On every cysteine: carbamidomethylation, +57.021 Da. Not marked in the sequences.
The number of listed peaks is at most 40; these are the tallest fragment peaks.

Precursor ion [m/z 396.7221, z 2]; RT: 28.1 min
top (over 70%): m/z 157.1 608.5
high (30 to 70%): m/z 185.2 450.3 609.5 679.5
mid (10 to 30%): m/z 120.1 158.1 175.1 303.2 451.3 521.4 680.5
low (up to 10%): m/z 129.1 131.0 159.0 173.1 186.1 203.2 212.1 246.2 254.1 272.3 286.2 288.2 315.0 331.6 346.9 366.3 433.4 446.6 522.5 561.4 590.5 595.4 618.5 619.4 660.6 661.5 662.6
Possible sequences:
* LASAFGAR | 99%
Modifications: none
Formula: C35H57N11O10
Calculated mass: 791.4290 Da
Error: +0.8 ppm
Share of listed intensity explained: 74%
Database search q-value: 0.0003
Protein match: Acetolactate synthase small subunit (ilvN, A0A1S1P219)
Position in protein: 123-130
Species: Methylorubrum extorquens
Neutral mass: 791.430 Da
Stretches of unproven order: none
Labelled peaks: 175.1 = y1, 246.2 = y2, 303.2 = y3, 450.3 = y4, 521.4 = y5, 608.5 = y6, 679.5 = y7, 185.2 = b2, 272.3 = b3, 618.5 = b7, 286.2 = y3-17, 433.4 = y4-17, 661.5 = y7-18, 254.1 = b3-18, 157.1 = a2 or y1-18, 120.1 = imm(F), 451.3 = y4 isotope, 522.5 = y5 isotope, 609.5 = y6 isotope

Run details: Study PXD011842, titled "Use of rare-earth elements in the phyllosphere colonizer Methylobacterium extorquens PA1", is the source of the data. The sample derives from Methylorubrum extorquens PA1. Sample conditions: strain: PA1; material: bacterial cells. Digestion was done with trypsin. These are HCD spectra acquired on Orbitrap Fusion. Fragment m/z values are accurate only to about 0.5.